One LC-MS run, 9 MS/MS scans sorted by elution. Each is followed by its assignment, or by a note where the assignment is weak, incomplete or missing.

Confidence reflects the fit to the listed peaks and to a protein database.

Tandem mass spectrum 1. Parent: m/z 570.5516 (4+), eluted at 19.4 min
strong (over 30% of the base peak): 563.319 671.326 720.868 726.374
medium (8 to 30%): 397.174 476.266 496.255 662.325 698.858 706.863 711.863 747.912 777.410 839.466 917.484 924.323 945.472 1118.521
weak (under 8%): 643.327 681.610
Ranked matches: {"SATHVFAASDRPTVIYSSNKK": 0.90}
Share of listed intensity explained: 77%; Residues whose order the peaks leave open: S1-V5, S9-T13, S17-K21
Peak annotations:
* 496.255 = b5
* 563.319 = y5
* 643.327 = b6
* 662.325 = b13-18^2
* 671.326 = b13^2
* 711.863 = b14-18^2
* 720.868 = b14^2
* 726.374 = y6
* 747.912 = y13^2
* 777.410 = b15^2
* 839.466 = y7

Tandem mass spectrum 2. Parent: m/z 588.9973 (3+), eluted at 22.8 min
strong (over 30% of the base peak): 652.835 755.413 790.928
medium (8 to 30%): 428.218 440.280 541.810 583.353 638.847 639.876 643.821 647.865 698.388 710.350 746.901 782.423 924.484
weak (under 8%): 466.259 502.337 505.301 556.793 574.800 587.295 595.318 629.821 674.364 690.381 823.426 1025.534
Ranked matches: {"ALANTEGVHRVDLLTR": 0.90}
Share of listed intensity explained: 57%; Residues whose order the peaks leave open: A1-L2, G7-V8, H9-D12, L13-R16
Peak annotations:
* 502.337 = y4
* 505.301 = y8^2
* 583.353 = y10^2
* 647.865 = y11^2
* 698.388 = y12^2
* 746.901 = y13-17^2
* 755.413 = y13^2
* 782.423 = y14-17^2
* 790.928 = y14^2

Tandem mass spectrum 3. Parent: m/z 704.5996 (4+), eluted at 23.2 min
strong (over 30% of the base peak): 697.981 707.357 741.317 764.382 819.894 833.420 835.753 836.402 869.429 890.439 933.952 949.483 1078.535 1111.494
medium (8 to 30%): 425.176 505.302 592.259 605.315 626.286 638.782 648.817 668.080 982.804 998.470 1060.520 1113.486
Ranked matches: {"FYNLNKEEKESAGQVELESDKETK": 0.90}
Share of listed intensity explained: 62%; Residues whose order the peaks leave open: F1-Y2, L4-Q14, S19-D20, K21-T23
Peak annotations:
* 425.176 = b3
* 505.302 = y4
* 707.357 = y6
* 819.894 = b14^2
* 835.753 = y22^3
* 836.402 = y7
* 869.429 = b15^2
* 890.439 = b23^3
* 933.952 = b16^2
* 949.483 = y8
* 1060.520 = y9-18
* 1078.535 = y9

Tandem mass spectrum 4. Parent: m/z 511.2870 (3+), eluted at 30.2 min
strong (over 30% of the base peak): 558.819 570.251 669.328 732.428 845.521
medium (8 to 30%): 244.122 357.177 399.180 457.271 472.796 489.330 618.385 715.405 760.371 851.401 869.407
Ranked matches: {"QSTVGDVINELKTK": 0.90}
Share of listed intensity explained: 72%; Residues whose order the peaks leave open: Q1-V4, G5-D6, E10-K14
Peak annotations:
* 357.177 = int INE
* 472.796 = y8^2
* 558.819 = y10^2
* 570.251 = b6-18
* 618.385 = y5
* 669.328 = b7-18
* 715.405 = y6-17
* 732.428 = y6
* 845.521 = y7

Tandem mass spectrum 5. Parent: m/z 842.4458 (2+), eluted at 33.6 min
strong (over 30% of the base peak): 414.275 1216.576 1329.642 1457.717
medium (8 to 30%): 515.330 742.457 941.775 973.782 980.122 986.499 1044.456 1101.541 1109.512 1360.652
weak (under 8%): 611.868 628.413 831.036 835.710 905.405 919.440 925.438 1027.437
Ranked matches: {"IIGALDDDENLTPLGK": 0.99}
Share of listed intensity explained: 71%; Residues whose order the peaks leave open: G3-A4, D8-E9, L11-T12, P13-K16
Peak annotations:
* 414.275 = y4
* 628.413 = y6
* 742.457 = y7
* 986.499 = y9
* 1101.541 = y10
* 1216.576 = y11
* 1329.642 = y12
* 1457.717 = y14

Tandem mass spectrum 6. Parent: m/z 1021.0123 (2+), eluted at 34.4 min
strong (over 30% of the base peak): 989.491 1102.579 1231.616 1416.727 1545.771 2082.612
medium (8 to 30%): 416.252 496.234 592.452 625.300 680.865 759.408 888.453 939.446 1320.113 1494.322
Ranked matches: {"[Gln->pyro-Glu]-QLAAEEGKEITEEVDIQR": 0.90}
Share of listed intensity explained: 69%; Residues whose order the peaks leave open: Q1-E5, G7-K8, E13-R18
Peak annotations:
* 496.234 = b5
* 759.408 = y6
* 888.453 = y7
* 939.446 = b9
* 989.491 = y8
* 1102.579 = y9
* 1231.616 = y10
* 1416.727 = y12
* 1545.771 = y13

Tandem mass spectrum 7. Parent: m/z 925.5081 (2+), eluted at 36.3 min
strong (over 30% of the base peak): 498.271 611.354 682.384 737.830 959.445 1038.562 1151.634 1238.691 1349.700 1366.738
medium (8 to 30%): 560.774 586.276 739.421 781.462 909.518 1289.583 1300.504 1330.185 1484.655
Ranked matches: {"LELQQSLEQVALPEPR": 0.99}
Share of listed intensity explained: 67%; Residues whose order the peaks leave open: L1-Q4, P13-R16
Peak annotations:
* 498.271 = y4
* 611.354 = y5
* 682.384 = y6
* 781.462 = y7
* 909.518 = y8
* 1038.562 = y9
* 1151.634 = y10
* 1238.691 = y11
* 1349.700 = y12-17
* 1366.738 = y12

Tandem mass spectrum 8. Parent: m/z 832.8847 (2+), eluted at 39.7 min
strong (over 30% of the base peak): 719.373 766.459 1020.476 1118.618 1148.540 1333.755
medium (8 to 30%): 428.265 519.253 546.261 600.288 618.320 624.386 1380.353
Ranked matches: {"[Gln->pyro-Glu]-QELYQWDTVADSAR": 0.90}
Share of listed intensity explained: 44%; Residues whose order the peaks leave open: Q1-Y4, W6-D7, A10-R14
Peak annotations:
* 519.253 = y5
* 618.320 = y6
* 719.373 = y7
* 1020.476 = y9
* 1148.540 = y10

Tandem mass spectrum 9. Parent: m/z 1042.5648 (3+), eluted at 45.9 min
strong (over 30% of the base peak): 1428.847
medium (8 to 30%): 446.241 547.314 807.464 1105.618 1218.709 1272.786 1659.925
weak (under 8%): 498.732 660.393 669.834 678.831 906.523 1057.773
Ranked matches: {"LVPTDNSGLGNSALQTEPIIAQVFLTPTTK": 0.60}
Peak annotations:
* 446.241 = int AQVF
* 547.314 = y5
* 660.393 = y6
* 807.464 = y7
* 906.523 = y8
* 1105.618 = y10
* 1218.709 = y11
* 1428.847 = y13

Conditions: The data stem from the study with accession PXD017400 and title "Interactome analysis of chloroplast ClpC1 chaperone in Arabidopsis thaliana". The sample material stems from Arabidopsis thaliana. In vivo substrate trapping of the chloroplast chaperone CLPC1 in Arabidopsis thaliana. Rosette leaf extracts from plants expressing STREPII-tagged CLPC1 wild type or a Walker B trap mutant were affinity purified and analysed by gel-slice LC-MS/MS to find enriched interactors. The enzyme used for digestion was trypsin. What were the spectra measured on? Q Exactive.